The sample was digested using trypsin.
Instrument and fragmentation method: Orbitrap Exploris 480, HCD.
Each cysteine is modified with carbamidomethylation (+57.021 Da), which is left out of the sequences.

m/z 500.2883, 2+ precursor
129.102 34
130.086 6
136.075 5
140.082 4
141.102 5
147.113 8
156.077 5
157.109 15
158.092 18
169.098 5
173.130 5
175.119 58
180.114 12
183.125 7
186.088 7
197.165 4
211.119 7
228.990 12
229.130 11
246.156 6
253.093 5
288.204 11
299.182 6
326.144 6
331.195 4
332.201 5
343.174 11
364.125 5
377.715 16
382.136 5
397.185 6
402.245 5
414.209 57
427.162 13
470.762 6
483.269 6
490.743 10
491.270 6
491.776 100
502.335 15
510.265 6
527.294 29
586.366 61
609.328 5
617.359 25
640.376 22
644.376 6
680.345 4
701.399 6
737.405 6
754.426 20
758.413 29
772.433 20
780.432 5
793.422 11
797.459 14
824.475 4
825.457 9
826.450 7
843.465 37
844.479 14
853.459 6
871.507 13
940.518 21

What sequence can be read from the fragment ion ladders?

The precursor is at m/z 500.2883, its charge is 2+, and its neutral mass is 998.562 Da.

Start at 19.018 (water plus a proton) and follow the y series from the C-terminus:
y1 175.119: +156.101 = R
y2 246.156: +71.037 = A
y 586.366: +340.210 = a gap, left open
y 701.399: +115.033 = D
y 772.433: +71.034 = A
y 843.465: +71.032 = A
Whole peptide (MH+) minus the last y ion: 156.10 = R

b fragments, read from the N-terminus, starting with one proton (1.007):
b 299.182: +298.175 = a gap, left open
b 414.209: +115.027 = D
b 527.294: +113.085 = L/I
b 640.376: +113.082 = L/I
b 754.426: +114.050 = N
b 825.457: +71.031 = A
From the end of the b ladder to the whole peptide (MH+, less water): 156.10 = R

The peptide that matches is RAADLLNAR, with a calculated mass of 998.562 Da. The steps do not tell L from I, so the letters chosen there are not shown by the ladders.

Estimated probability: 99%
Peaks accounted for:
precursor-NH3^2: 491.776
y5: 586.366
y1: 175.119
b4: 414.209
y8: 843.465
b5: 527.294
b6: 640.376
y7: 772.433
b7: 754.426
y1-NH3: 158.092
b7^2: 377.715
y1-H2O: 157.109
a8: 797.459
y2-NH3: 229.130
y3-NH3: 343.174
b8: 825.457
y8-NH3: 826.450
internal NA: 186.088
b2-NH3: 211.119
b4-NH3: 397.185
b7-NH3: 737.405
b5-NH3: 510.265
y2: 246.156
y6: 701.399
b3: 299.182